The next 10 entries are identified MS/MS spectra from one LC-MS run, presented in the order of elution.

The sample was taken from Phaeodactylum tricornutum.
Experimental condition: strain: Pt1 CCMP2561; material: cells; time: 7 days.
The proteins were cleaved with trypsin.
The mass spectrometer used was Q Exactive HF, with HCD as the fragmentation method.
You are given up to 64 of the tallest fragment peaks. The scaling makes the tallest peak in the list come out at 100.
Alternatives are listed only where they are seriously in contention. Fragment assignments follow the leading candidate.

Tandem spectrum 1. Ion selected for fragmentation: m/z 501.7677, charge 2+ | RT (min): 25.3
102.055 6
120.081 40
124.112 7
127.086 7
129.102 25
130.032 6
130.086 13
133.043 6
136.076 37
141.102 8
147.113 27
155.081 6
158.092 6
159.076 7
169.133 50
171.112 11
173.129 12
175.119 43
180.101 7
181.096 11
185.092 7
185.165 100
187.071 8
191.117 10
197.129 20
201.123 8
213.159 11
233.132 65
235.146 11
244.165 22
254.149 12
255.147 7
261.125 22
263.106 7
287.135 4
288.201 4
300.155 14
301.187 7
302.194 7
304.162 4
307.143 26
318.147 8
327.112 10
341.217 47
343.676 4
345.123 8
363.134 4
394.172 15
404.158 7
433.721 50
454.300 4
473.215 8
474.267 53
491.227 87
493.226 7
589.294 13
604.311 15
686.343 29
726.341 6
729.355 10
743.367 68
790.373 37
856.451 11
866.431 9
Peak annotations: 102.06 E immonium, 129.10 y1-H2O, 130.09 y1-NH3, 133.04 C(cam) immonium, 147.11 y1, 185.17 a2, 213.16 b2, 300.16 internal IGE, 307.14 y2, 327.11 internal PSC(cam)-H2O, 345.12 internal PSC(cam), 394.17 y3, 473.22 y4-H2O, 491.23 y4, 604.31 y5, 790.37 y7
Likeliest peptide: VIGELPSC(cam)K, probability 99%
Mods: carbamidomethylation on C8

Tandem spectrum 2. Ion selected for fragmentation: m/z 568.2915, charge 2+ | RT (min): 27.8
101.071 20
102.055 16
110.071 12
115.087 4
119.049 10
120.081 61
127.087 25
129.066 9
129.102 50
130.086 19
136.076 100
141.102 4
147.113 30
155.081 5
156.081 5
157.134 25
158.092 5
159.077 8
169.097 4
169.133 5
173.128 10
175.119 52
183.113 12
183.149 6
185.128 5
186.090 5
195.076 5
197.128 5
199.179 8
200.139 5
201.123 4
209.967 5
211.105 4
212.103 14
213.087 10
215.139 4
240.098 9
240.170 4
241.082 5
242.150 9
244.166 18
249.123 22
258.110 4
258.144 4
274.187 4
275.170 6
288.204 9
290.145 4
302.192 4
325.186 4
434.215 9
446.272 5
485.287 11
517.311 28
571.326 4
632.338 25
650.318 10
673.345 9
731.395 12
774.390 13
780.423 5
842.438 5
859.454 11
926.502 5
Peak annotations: 101.07 Q immonium, 102.06 E immonium, 120.08 F immonium, 158.09 y1-NH3, 175.12 y1, 249.12 a2, 288.20 y2, 446.27 y4, 517.31 y5, 632.34 y6, 731.40 y7, 842.44 y8-NH3, 859.45 y8
Likeliest peptide: FEQVDAGTIR, probability 99%
Mods: none

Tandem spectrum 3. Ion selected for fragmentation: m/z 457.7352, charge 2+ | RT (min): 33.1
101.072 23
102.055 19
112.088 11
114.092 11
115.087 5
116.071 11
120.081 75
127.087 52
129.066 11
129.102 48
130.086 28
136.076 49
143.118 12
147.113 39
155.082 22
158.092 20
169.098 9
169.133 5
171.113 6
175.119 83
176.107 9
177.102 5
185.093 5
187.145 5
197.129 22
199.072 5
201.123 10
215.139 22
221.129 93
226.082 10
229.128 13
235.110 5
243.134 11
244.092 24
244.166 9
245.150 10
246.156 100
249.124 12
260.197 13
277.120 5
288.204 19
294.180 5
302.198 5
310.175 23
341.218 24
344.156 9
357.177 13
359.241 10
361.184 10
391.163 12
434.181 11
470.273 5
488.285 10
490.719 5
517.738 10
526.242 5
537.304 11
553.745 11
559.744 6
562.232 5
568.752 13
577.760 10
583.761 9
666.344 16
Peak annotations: 102.06 E immonium, 120.08 F immonium, 129.10 y1-H2O, 130.09 y1-NH3, 136.08 Y immonium, 147.11 y1, 221.13 a2, 249.12 b2, 310.18 y2, 357.18 internal ENL, 391.16 internal FEN, 537.30 y4, 666.34 y5
Likeliest peptide: TFENLYK, probability 90%
Mods: none

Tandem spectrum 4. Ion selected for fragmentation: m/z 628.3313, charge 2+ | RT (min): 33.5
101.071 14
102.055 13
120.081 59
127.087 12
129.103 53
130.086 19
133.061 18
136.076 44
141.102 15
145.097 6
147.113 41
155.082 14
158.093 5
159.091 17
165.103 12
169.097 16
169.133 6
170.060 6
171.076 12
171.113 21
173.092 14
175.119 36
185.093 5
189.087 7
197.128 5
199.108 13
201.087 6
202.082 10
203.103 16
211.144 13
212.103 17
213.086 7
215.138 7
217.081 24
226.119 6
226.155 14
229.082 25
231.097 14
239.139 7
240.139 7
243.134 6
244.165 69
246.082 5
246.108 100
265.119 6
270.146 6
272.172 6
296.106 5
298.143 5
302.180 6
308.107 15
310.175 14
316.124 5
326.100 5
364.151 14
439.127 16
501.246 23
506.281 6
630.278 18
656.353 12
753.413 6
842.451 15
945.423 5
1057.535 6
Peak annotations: 102.06 E immonium, 129.10 y1-H2O, 130.09 y1-NH3, 147.11 y1, 171.11 a2, 199.11 b2, 226.16 y2-H2O, 244.17 y2, 270.15 b3
Likeliest peptide: TPAETLNDGLPK, probability 90%
Mods: none

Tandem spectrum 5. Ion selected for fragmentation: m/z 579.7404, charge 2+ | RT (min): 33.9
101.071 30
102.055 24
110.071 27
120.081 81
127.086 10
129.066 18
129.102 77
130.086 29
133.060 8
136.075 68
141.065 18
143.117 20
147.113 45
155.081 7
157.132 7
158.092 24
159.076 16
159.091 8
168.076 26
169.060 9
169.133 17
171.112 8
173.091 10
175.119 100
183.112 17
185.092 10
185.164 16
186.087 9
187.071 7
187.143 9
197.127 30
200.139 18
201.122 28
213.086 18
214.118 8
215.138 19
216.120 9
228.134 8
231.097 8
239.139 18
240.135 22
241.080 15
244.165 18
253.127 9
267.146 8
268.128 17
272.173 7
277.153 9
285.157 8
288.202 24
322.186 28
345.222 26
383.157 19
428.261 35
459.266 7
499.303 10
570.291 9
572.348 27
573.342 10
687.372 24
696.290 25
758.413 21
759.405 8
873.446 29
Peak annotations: 102.06 a1, 120.08 F immonium, 158.09 y1-NH3, 175.12 y1, 231.10 a2, 241.08 b2-H2O, 322.19 y2, 696.29 y6
Likeliest peptide: EEGFGSDDFR, probability 90%
Mods: none

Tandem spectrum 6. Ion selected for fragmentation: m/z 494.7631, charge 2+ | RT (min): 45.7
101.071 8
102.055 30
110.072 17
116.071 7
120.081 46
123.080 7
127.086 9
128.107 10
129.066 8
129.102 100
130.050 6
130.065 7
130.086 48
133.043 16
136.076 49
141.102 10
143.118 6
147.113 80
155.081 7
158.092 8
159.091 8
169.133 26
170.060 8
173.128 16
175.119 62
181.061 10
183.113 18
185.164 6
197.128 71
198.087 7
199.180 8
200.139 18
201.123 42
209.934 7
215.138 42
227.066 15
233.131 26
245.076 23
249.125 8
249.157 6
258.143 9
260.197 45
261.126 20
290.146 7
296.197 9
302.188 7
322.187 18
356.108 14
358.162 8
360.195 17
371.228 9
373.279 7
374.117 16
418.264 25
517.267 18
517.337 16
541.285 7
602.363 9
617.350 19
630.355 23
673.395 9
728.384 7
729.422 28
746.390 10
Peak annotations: 102.06 a1, 129.10 y1-H2O, 130.09 y1-NH3, 147.11 y1, 215.14 a2, 260.20 y2, 356.11 internal EDE-H2O, 358.16 internal LED, 373.28 y3, 374.12 internal EDE, 617.35 y5, 728.38 y6-H2O, 746.39 y6
Likeliest peptide: ELEDELLK, probability 99%
Mods: none

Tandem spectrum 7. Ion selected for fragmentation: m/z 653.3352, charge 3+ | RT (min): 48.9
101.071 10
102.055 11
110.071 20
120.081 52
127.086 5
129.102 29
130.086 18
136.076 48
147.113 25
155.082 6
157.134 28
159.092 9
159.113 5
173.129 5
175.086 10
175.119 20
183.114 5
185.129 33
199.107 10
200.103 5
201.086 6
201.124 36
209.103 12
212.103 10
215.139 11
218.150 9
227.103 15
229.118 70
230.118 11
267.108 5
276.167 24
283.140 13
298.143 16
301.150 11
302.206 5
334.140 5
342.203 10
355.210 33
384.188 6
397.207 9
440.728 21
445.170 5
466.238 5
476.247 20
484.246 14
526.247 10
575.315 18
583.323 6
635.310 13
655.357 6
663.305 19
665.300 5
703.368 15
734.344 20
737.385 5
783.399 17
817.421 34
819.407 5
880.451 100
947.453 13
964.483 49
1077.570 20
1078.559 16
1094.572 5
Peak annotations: 101.07 Q immonium, 102.06 E immonium, 110.07 H immonium, 129.10 y1-H2O, 130.09 y1-NH3, 136.08 Y immonium, 147.11 y1, 157.13 a2, 185.13 b2, 199.11 internal PE-CO, 200.10 internal AQ, 201.09 internal AE, 201.12 y2-NH3, 209.10 internal HA, 215.14 internal TI, 218.15 y2, 227.10 internal PE, 267.11 internal EH, 283.14 internal TAQ-H2O, 301.15 internal TAQ, 355.21 y3, 397.21 internal PEAV, 440.73 y8²⁺, 466.24 y4-H2O, 484.25 y4, 526.25 internal PEAVE, 583.32 y5, 663.31 internal PEAVEH, 783.40 y7, 880.45 y8, 947.45 b9-H2O, 1077.57 y10-NH3, 1094.57 y10
Likeliest peptide: IAESYTAQTIPEAVEHAK, probability 99%
Mods: none
Probably mixed in: VEIFNQVAETR (2+, m/z 653.34): 175.12 y1, 229.12 b2, 276.17 y2, 342.20 b3, 476.25 y4, 575.32 y5, 703.37 y6, 817.42 y7, 964.48 y8

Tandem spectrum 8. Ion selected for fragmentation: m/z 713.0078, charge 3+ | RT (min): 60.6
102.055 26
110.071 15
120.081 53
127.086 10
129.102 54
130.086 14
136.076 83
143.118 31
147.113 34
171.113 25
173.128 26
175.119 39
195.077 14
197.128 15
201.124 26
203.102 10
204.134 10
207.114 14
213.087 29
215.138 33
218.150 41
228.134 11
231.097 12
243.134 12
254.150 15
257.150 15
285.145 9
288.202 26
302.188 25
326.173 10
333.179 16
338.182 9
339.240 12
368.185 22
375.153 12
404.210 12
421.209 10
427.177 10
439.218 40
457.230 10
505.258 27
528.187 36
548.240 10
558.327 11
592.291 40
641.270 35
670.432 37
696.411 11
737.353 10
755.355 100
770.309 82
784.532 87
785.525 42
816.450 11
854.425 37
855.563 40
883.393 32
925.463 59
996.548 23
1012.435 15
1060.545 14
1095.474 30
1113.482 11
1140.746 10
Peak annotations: 102.06 E immonium, 110.07 H immonium, 129.10 y1-H2O, 130.09 y1-NH3, 136.08 Y immonium, 143.12 internal VA-CO, 147.11 y1, 171.11 internal VA, 201.12 y2-NH3, 203.10 internal ET-CO, 213.09 internal ET-H2O, 215.14 internal EL-CO, 218.15 y2, 231.10 internal ET, 243.13 internal EL, 333.18 y3, 404.21 y4, 421.21 internal AVYS, 505.26 y5, 528.19 b4, 548.24 b9-H2O²⁺, 592.29 y6, 641.27 b5, 737.35 y7-H2O, 755.36 y7, 770.31 b6, 854.43 y8, 883.39 b7, 925.46 y9, 1012.44 b8, 1095.47 b9-H2O, 1113.48 b9
Likeliest peptide: TC(cam)HELEIETVAVYSTADAK, probability 99%
Mods: carbamidomethylation on C2

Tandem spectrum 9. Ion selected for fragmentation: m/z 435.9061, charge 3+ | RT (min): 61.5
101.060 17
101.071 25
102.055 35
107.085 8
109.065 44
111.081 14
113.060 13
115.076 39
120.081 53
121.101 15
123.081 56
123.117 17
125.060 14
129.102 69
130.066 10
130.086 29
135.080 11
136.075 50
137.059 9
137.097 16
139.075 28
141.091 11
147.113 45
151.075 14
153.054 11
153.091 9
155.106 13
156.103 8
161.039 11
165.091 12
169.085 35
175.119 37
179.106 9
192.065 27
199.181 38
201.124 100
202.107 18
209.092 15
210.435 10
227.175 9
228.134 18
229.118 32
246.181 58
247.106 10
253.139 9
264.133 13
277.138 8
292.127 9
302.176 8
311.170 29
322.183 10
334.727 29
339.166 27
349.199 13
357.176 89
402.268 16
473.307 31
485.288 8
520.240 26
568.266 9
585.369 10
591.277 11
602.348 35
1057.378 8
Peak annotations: 101.07 Q immonium, 102.06 E immonium, 129.10 y1-H2O, 130.09 y1-NH3, 136.08 Y immonium, 147.11 y1, 201.12 a2, 228.13 internal AGV, 229.12 b2, 246.18 y2, 339.17 b3-H2O, 357.18 b3, 402.27 y4, 473.31 y5, 520.24 b4, 591.28 b5, 602.35 y6
Likeliest peptide: DIQYAIEAGVVK, probability 99%
Mods: none

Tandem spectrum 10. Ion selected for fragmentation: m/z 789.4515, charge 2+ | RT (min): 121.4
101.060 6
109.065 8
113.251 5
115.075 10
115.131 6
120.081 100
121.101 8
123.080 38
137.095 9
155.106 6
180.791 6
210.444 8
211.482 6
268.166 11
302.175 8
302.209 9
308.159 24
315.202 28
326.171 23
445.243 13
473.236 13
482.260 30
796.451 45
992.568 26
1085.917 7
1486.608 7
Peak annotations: 120.08 F immonium, 268.17 internal PGL, 308.16 b3-H2O, 315.20 y3, 326.17 b3, 445.24 a4, 473.24 b4, 482.26 internal PGLVD, 796.45 y8, 992.57 y10
Likeliest peptide: (pyro)-QTIFLPVPGLVDPAK, probability 90%
Mods: cyclisation to pyroglutamate on the N-terminus